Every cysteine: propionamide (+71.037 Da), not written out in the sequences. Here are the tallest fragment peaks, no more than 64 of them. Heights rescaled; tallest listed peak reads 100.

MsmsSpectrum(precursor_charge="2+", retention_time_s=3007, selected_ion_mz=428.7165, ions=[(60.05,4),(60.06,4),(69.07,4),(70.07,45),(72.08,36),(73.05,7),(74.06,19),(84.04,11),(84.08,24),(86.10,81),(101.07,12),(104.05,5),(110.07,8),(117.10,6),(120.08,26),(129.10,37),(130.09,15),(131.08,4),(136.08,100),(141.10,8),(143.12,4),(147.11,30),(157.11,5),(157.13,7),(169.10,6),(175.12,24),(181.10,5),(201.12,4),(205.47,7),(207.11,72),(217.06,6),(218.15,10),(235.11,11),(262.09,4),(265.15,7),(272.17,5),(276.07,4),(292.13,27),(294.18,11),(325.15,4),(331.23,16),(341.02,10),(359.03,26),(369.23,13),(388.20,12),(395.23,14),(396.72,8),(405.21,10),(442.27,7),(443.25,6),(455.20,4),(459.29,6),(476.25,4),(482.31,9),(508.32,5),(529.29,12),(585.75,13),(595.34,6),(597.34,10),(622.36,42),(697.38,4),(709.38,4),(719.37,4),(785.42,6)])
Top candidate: M(+15.99)NSLTFK 99%
Molecular formula: C37H61N9O12S | Share of listed intensity explained: 30% | Cleavages seen: 6 of 6 | Protein match: Dedicator of cytokinesis protein 7 (DOCK7, Q96N67) | Protein's organism: Homo sapiens | Precursor neutral mass: 855.418 Da | Residues the ladder does not order: none
Peak labels: 86.10: immonium L/I; 129.10: y1-H2O; 147.11: y1; 120.08: immonium F; 84.08: immonium K-NH3; 74.06: immonium T; 130.09: y1-NH3; 395.23: y3; 294.18: y2; 396.72: precursor-CH4SO++; 595.34: y5; 104.05: immonium M; 508.32: y4; 262.09: b2; 709.38: y6; 60.05: immonium S

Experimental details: Organism: Homo sapiens. Protease: trypsin. MS instrument: Q Exactive HF | fragmentation: HCD.